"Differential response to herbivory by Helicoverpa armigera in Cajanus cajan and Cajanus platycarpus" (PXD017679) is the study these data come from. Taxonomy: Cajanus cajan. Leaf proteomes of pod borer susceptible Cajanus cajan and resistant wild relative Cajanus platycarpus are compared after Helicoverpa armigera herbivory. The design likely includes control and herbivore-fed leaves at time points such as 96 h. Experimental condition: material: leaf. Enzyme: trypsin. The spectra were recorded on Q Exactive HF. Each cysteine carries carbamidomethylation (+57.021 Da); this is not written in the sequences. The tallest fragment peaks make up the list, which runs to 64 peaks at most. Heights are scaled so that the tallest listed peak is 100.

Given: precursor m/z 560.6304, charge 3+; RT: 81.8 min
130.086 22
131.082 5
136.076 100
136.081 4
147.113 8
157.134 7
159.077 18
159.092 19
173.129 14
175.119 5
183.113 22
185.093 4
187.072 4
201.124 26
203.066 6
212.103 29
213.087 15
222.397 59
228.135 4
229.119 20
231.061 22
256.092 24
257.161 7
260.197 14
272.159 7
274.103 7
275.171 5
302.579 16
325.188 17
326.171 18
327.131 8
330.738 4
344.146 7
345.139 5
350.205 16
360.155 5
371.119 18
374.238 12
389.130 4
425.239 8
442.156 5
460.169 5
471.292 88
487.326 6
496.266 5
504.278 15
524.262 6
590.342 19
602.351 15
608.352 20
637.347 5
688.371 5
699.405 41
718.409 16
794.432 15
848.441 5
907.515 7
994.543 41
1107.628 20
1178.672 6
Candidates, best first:
1) IDDASALSLWHPNLK (prob. 99%)
PTMs: none
Elemental formula: C76H118N20O23
Share of listed intensity explained: 41%
Bond coverage: 12 of 14
Protein match: fructokinase (KK1_012260, A0A151TG06)
Position in protein: 215-229
Observed mass: 1678.869 Da
Order taken from the database: I1-D2, A4-S5
Fragment assignments:
130.086  y1-NH3
147.113  y1
159.092  Imm-W
201.124  a2
229.119  b2
256.092  int(DAS-H2O)
260.197  y2
272.159  int(SAL)
274.103  int(DAS)
325.188  int(PNL)
344.146  b3
345.139  int(DASA)
374.238  y3
389.130  int(DDAS)
471.292  y4
524.262  int(SLWH)
608.352  y5
794.432  y6
907.515  y7
994.543  y8
1107.628  y9
1178.672  y10